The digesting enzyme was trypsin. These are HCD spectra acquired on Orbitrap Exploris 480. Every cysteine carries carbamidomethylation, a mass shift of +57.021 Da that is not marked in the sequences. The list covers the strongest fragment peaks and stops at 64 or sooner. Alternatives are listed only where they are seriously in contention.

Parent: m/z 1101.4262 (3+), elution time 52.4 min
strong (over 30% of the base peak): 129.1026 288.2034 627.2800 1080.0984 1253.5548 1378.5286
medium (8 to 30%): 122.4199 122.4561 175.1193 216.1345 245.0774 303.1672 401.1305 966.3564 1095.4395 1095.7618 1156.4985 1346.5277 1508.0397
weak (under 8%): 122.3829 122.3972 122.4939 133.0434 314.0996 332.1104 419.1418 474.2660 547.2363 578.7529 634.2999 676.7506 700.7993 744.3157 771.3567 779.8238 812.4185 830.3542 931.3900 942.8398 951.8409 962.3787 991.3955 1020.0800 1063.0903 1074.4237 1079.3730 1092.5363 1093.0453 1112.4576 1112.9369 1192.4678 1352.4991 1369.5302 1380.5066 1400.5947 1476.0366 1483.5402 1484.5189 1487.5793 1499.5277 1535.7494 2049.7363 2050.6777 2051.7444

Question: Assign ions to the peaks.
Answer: 175.1193 (y1 +R); 288.2034 (y2 +I); 474.2660 (y4 +AD); 634.2999 (y5 +C); 771.3567 (y6 +H); 931.3900 (y7 +C); 1156.4985 (y9 +PQ); 578.7529 (y9++); 1253.5548 (y10 +P); 627.2800 (y10++); 1400.5947 (y11 +M[Oxidation]); 700.7993 (y11++); 744.3157 (y12++ +S); 779.8238 (y13++ +A); 830.3542 (y14++ +T); 1112.4576 (y18++); 1378.5286 (y22++); 1063.0903 (y26+++); 245.0774 (b2 +DE); 332.1104 (b3 +S); 419.1418 (b4 +S); 547.2363 (b5 +K); 1079.3730 (b9); 1192.4678 (b10 +L); 1352.4991 (b11 +C); 676.7506 (b11++); 1483.5402 (b12 +M); 951.8409 (b16++); 2049.7363 (b17 +M[Oxidation]); 1508.0397 (b25++); 1346.5277 (y22-CH4SO++); 1369.5302 (y22-H2O++); 314.0996 (b3-H2O); 401.1305 (b4-H2O); 942.8398 (b16-H2O++); 1499.5277 (b25-NH3++); 1080.0984 (p-CH4SO+++); 1095.4395 (p-H2O+++); 1095.7618 (p-NH3+++); 216.1345 (int. SK); 303.1672 (int. SSK); 133.0434 (imm(C(cam)))

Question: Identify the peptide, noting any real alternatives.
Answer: DESSKPCCDLCMCTASM[Oxidation]PPQCHCADIR
Conf.: 99%